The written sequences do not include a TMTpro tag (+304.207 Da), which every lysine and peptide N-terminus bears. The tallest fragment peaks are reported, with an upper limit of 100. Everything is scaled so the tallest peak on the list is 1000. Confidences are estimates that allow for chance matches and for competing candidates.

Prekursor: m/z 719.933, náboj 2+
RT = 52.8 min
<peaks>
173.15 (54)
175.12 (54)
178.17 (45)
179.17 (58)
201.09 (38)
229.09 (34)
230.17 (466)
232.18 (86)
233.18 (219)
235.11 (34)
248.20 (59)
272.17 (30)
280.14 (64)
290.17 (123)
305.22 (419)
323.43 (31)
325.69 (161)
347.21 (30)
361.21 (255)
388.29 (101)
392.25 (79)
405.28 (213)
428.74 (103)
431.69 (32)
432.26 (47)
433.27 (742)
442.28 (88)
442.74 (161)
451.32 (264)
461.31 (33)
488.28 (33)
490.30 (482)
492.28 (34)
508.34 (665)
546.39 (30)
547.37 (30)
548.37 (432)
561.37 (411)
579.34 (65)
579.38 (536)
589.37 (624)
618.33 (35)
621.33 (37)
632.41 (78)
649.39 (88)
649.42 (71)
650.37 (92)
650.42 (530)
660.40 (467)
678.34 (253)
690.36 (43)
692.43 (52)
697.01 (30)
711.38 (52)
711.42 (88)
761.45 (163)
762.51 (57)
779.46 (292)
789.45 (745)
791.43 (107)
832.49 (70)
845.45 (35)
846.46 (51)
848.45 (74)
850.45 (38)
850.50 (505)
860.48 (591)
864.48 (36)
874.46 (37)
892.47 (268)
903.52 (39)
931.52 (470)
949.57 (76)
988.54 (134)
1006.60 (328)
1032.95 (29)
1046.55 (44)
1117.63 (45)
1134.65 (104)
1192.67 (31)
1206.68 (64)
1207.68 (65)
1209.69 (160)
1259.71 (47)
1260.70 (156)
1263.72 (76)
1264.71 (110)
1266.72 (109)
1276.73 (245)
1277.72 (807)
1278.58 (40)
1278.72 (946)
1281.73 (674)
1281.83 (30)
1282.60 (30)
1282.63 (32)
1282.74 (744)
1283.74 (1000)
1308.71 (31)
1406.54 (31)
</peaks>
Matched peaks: 451.32 (y1), 508.34 (y2), 579.38 (y3), 650.42 (y4), 779.46 (y5), 850.50 (y6), 949.57 (y7), 1006.60 (y8), 433.27 (b1), 490.30 (b2), 589.37 (b3), 660.40 (b4), 789.45 (b5), 860.48 (b6), 931.52 (b7), 988.54 (b8), 632.41 (y4-H2O), 761.45 (y5-H2O), 832.49 (y6-H2O), 405.28 (a1), 561.37 (a3), 903.52 (a7), 711.42 (prec-NH3++), 201.09 (internal-AE), 305.22 (intact tag)
Suggested sequence: QGVAEAAGK (prob. 99%)
Calculated monoisotopic mass: 1437.8437 Da
Explained intensity: 47%
Cleavages seen: 8 of 8
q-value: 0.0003
Taxon: Mus musculus

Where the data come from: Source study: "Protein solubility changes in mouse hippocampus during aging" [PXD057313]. Taxon: Mus musculus. Recorded for this sample: run type: fraction series; material: hippocampus; fraction: 40. The digesting enzyme was trypsin. The instrument was Orbitrap Exploris 480, and the fragmentation method was HCD.